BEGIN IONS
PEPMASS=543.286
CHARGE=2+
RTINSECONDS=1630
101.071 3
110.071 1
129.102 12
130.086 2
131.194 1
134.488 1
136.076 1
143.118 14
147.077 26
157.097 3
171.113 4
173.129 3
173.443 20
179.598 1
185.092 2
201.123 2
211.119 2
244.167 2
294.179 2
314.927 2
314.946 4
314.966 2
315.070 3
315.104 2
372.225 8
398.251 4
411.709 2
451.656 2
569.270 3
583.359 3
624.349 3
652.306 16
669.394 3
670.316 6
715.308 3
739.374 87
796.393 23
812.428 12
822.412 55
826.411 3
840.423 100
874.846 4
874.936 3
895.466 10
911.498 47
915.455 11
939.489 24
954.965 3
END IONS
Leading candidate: AVARPEDTVGA, almost certain
Monoisotopic mass: 1084.5513 Da
Share of listed intensity explained: 75%
Backbone bonds with an ion: 6 of 10
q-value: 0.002
Source protein: Transmembrane and ubiquitin-like domain-containing protein 2 (TMUB2, Q71RG4)
Organism: Homo sapiens
Precursor neutral mass: 1084.557 Da
Marked peaks: [(147.077, "y2+"), (915.455, "y9+"), (171.113, "b2+"), (398.251, "b4+"), (624.349, "b6+"), (739.374, "b7+"), (840.423, "b8+"), (939.489, "b9+"), (826.411, "y8-H2O+"), (822.412, "b8-H2O+"), (411.709, "b8-H2O++"), (143.118, "a2+"), (812.428, "a8+"), (911.498, "a9+"), (129.102, "int. VG-CO"), (157.097, "int. VG"), (173.129, "int. TV-CO"), (201.123, "int. TV")]

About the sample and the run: Species: Homo sapiens. The peptides under study were measured in the absence of a protease digestion step. The data come from Orbitrap Fusion.